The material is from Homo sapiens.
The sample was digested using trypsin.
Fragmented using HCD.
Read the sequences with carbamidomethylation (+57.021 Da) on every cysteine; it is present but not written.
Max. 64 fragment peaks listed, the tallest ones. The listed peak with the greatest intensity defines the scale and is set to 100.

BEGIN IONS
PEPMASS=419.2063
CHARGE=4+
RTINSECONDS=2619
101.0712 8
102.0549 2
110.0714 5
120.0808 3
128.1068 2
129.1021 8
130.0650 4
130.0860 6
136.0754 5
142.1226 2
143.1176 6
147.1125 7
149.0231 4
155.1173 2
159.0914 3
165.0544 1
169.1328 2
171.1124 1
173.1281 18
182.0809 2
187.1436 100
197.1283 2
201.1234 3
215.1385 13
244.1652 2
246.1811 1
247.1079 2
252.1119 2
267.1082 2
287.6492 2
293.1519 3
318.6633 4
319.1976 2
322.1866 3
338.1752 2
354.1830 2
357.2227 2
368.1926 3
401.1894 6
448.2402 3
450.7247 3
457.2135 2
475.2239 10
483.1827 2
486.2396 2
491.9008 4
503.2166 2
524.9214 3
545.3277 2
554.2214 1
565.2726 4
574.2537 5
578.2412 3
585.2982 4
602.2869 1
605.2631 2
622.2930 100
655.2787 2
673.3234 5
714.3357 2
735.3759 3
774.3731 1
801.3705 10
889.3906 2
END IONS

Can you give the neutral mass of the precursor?
The value is 1672.796 Da, the product of (m/z − 1.00728) and 4.

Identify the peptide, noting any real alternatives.
TVRWCAVSEHEATK (confident)

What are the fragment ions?
imm E 102.05 | imm H 110.07 | y1-H2O 129.10 | y1-NH3 130.09 | y1 147.11 | imm W 159.09 | a2 173.13 | b2 201.12 | y5²⁺ 293.15 | y3 319.20 | b3 357.22 | y7²⁺ 401.19 | y4 448.24 | y8²⁺ 450.72 | internal SEHE 483.18 | y9²⁺ 486.24 | y12³⁺ 491.90 | internal RWC 503.22 | y13³⁺ 524.92 | internal RWCA 574.25 | y5 585.30 | internal VRWC 602.29 | y6 714.34 | b6 774.37 | y7 801.37